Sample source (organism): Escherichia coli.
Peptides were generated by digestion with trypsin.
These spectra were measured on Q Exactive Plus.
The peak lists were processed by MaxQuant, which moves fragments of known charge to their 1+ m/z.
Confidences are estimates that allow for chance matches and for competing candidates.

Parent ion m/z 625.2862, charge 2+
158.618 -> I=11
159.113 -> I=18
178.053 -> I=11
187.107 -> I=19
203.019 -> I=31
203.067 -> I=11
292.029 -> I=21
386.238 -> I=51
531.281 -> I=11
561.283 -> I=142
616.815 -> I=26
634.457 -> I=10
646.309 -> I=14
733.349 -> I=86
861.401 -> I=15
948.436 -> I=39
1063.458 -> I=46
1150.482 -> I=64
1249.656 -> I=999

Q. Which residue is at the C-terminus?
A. R, arginine.

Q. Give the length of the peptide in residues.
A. Number of residues: 11.

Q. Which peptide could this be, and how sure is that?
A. VSDSQSDQVER
Assignment confidence: very strong

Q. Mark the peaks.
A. 159.11 (a2) | 187.11 (b2) | 531.28 (y4) | 646.31 (y5) | 733.35 (y6) | 861.40 (y7) | 948.44 (y8) | 1063.46 (y9) | 1150.48 (y10)

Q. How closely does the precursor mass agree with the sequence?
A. Theoretical m/z = 625.2864, thus error = -0.3 ppm.

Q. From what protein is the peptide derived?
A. Dihydroxy-acid dehydratase (ilvD, Q8XAV1), residues 176 to 186.